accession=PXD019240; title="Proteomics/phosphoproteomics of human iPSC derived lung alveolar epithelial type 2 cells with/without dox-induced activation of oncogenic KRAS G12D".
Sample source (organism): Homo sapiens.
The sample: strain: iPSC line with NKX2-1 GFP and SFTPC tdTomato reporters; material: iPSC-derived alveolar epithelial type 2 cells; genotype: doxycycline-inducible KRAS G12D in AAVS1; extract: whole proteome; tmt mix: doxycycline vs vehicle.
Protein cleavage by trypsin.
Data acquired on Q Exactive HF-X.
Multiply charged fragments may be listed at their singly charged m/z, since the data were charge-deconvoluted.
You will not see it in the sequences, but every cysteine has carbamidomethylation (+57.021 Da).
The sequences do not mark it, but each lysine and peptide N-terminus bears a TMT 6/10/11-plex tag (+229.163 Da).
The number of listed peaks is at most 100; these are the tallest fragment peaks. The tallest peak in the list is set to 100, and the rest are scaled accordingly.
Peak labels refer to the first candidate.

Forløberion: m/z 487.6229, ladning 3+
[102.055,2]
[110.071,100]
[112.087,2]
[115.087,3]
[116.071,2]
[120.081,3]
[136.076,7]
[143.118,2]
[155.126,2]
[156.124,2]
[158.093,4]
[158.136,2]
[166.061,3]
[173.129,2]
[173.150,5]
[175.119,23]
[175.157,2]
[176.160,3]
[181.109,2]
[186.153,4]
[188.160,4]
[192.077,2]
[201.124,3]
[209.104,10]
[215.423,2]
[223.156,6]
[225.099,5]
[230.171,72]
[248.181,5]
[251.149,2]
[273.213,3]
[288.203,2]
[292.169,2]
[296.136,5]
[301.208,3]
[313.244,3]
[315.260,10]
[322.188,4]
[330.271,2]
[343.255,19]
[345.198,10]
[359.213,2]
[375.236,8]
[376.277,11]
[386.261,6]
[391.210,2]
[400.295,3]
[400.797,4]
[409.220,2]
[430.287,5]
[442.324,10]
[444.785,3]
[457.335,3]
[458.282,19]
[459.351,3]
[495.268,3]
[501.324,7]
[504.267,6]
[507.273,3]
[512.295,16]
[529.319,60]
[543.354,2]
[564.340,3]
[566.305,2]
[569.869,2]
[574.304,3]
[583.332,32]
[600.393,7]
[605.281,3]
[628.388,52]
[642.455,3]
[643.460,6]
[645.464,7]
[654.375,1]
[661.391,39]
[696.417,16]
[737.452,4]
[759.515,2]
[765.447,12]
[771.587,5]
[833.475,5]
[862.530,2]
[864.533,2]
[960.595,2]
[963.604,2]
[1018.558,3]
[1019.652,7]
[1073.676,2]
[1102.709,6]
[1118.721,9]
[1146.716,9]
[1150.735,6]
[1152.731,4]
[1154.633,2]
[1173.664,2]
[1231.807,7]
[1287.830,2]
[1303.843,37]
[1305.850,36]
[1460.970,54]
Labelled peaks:
175.119 → y1
288.203 → y2
375.236 → y3
512.295 → y4
583.332 → y5
292.169 → y5(2+)
696.417 → y6
833.475 → y7
345.198 → b1
458.282 → b2
529.319 → b3
628.388 → b4
765.447 → b5
1173.664 → b9
158.093 → y1-17
495.268 → y4-17
566.305 → y5-17
430.287 → a2
501.324 → a3
600.393 → a4
737.452 → a5
173.129 → internal SL-28
181.109 → internal AH-28
201.124 → internal SL
209.104 → internal AH
223.156 → internal HI-28
225.099 → internal HS
251.149 → internal HI
296.136 → internal AHS
322.188 → internal HIA
409.220 → internal IAHS
110.071 → Imm-H
112.087 → Imm-R-17
230.171 → cleaved tag
Candidate: DLAVHIAHSLR (confident)
Error: +0.4 ppm; Bond coverage: 10 of 10; Species: Homo sapiens; Measured neutral mass: 1459.847 Da; Order taken from the database: none